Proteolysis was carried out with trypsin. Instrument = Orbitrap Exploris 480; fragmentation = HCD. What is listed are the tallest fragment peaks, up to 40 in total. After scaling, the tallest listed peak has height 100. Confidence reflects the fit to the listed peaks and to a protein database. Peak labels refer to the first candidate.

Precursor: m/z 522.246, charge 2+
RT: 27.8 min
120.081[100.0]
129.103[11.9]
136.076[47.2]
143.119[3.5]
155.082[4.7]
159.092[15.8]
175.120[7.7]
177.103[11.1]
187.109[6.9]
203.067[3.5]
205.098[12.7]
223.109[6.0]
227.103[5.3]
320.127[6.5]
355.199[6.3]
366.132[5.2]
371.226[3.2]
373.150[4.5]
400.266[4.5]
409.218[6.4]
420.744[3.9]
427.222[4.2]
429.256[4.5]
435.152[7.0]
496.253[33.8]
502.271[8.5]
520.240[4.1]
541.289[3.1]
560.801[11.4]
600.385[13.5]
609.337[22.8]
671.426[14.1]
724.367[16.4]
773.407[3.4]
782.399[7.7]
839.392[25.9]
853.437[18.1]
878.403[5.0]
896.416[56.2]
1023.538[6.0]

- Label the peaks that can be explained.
  120.081 → Imm-F
175.120 → y1
177.103 → a2
205.098 → b2
320.127 → b3
409.218 → y3
435.152 → b4
496.253 → y4
609.337 → y5
724.367 → y6
839.392 → y7
878.403 → y8-H2O
896.416 → y8

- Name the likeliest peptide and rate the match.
  1) FGDDLSSFR, confident, 99%

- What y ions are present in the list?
  y1, y3, y4, y5, y6, y7 and y8.

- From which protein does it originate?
  Methyl-accepting chemotaxis protein (SAMN02745219_00141, A0A1M6AH07, Desulfofundulus thermosubterraneus), residues 128 to 136.

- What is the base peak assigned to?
  Ion: Imm-F. m/z: 120.081. Corresponds to the immonium ion of phenylalanine.

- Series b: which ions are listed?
  b2, b3 and b4.